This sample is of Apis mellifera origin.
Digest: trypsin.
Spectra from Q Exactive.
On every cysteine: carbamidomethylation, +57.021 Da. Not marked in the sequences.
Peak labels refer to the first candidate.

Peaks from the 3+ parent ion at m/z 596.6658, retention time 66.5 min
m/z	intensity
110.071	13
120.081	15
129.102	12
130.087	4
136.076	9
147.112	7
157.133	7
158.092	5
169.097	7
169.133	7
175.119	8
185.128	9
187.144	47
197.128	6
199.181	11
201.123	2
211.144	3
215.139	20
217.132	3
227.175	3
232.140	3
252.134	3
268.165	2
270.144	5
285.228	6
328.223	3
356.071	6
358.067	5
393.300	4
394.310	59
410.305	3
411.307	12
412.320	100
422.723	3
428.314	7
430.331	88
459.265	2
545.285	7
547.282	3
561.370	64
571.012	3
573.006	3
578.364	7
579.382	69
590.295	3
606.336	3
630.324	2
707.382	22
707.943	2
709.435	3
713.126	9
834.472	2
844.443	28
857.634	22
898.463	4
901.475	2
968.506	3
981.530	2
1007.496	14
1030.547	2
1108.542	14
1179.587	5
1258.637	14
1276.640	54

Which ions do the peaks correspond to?
110.071 (immonium H); 120.081 (immonium F); 136.076 (immonium Y); 158.092 (y1-NH3); 175.119 (y1); 187.144 (a2); 197.128 (b2-H2O); 215.139 (b2); 252.134 (int. PAT-H2O); 270.144 (int. PAT); 328.223 (b3); 422.723 (y7++); 459.265 (y4); 590.295 (y10++); 606.336 (y5); 707.382 (y6); 844.443 (y7); 1007.496 (y8); 1108.542 (y9); 1179.587 (y10); 1258.637 (y11-H2O); 1276.640 (y11)

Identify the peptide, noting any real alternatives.
TLLALPATYHTFNGLR
Posterior probability: 0.99

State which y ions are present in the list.
y1, y4, y5, y6, y7, y8, y9, y10 and y11.

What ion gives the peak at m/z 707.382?
m/z 707.382 is assigned as y6, that is, the last 6 residues (TFNGLR), charge 1+.

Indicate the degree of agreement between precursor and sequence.
theoretical_mz=596.6649; error=+1.4 ppm.

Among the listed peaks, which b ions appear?
b2 and b3.